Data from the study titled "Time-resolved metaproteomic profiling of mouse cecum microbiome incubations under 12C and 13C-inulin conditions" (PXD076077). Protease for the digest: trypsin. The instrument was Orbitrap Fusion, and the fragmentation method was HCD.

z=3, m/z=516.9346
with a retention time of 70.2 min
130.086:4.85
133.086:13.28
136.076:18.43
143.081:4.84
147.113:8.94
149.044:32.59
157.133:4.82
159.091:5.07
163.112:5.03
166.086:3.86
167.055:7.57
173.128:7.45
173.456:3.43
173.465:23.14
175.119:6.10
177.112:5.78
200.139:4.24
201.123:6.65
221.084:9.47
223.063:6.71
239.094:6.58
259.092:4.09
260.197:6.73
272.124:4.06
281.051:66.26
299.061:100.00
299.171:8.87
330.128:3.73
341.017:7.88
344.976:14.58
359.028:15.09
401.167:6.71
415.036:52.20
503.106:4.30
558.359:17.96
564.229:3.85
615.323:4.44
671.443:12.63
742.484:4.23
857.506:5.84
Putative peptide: AAEEYQDALANLLK
Conf.: low
Not ruled out: AAEEYQDALANILK [low]
These differ only by I and L, which have the same mass.
Observed mass: 1547.782 Da
Ion assignments for the leading candidate:
- y1, 147.113
- y2, 260.197
- y5, 558.359
- y6, 671.443
- y7, 742.484
- y8, 857.506
- b2, 143.081
- b3, 272.124
- b4, 401.167
- b5, 564.229
- y1-NH3, 130.086
- Imm-Y, 136.076